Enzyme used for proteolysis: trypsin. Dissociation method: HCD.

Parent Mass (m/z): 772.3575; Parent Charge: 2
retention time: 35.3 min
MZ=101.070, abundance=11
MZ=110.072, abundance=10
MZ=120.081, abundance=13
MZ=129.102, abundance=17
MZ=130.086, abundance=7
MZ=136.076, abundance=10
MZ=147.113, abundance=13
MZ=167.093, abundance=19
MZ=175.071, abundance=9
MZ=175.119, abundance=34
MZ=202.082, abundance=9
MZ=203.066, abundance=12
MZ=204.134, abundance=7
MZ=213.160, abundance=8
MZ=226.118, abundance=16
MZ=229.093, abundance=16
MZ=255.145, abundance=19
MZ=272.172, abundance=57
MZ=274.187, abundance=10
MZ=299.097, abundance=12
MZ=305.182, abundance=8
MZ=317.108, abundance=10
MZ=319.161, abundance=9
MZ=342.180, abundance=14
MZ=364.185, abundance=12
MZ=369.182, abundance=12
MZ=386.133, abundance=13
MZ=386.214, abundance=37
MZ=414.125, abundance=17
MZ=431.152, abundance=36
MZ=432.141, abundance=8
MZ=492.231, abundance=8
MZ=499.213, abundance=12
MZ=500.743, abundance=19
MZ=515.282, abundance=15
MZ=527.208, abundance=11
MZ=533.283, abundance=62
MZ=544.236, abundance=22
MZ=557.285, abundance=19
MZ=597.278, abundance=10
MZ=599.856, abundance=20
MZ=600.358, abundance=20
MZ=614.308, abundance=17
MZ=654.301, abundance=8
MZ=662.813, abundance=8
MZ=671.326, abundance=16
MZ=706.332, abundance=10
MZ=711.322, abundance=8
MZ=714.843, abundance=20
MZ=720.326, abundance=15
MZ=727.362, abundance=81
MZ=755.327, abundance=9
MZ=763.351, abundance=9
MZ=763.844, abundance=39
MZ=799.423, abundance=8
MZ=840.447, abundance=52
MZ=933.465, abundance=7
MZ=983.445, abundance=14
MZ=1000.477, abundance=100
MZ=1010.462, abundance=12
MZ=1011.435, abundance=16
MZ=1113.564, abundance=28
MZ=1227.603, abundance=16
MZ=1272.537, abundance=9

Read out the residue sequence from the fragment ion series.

The precursor at m/z 772.3575 with charge 2+ has a neutral mass of 1542.700 Da.

y ions read from the C-terminal end; the starting point is water plus a proton (19.018):
y1 175.119: +156.101 = R
y2 272.172: +97.053 = P
y3 386.214: +114.042 = N
y4 533.283: +147.069 = F
y5 727.362: +194.079 = H(+57.02)
y6 840.447: +113.085 = L/I
y7 1000.477: +160.030 = C(+57.02)
y8 1113.564: +113.087 = L/I
y9 1227.603: +114.039 = N
From the final y ion to the whole peptide (MH+): 316.10 = an unread stretch

b ladder from the N-terminus, baseline proton = 1.007:
b2 203.066: +202.059 = possibly A + M, or D + S (order not shown)
b3 317.108: +114.042 = N
b4 431.152: +114.044 = N
b5 544.236: +113.084 = L/I
b(n) 1011.435: +467.199 = an unread stretch
b(n) 1272.537: +261.102 = possibly F + N (order not shown)
Delta (MH+ - H2O - last b): 253.16 = possibly P + R (order not shown)

From these steps alone: <gap 202.059>NNLC[Carbamidomethyl]LH[Carbamidomethyl]FNPR. L stands for leucine or isoleucine, which have the same mass.

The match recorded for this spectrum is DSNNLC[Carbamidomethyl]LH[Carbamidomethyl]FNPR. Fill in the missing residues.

DS accounts for the 202.059 gap (calc. 202.059).
Whole peptide: calculated 1542.700 Da, measured 1542.700.

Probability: 90%
Fragment annotation: {"y1": 175.119, "y2": 272.172, "y3": 386.214, "y4": 533.283, "y5": 727.362, "y6": 840.447, "y7": 1000.477, "y7^2": 500.743, "y8": 1113.564, "y8^2": 557.285, "y9": 1227.603, "y9^2": 614.308, "y10^2": 671.326, "y11^2": 714.843, "b2": 203.066, "b3": 317.108, "b4": 431.152, "b5": 544.236, "b8": 1011.435, "b10": 1272.537, "y2-17": 255.145, "y7-17": 983.445, "y7-17^2": 492.231, "y10-17^2": 662.813, "y11-17^2": 706.332, "b3-18": 299.097, "b4-17": 414.125, "b5-17": 527.208, "a2": 175.071, "prec-18^2": 763.351, "prec-17^2": 763.844, "SN internal": 202.082, "NN internal": 229.093, "imm(H)": 110.072, "imm(F)": 120.081}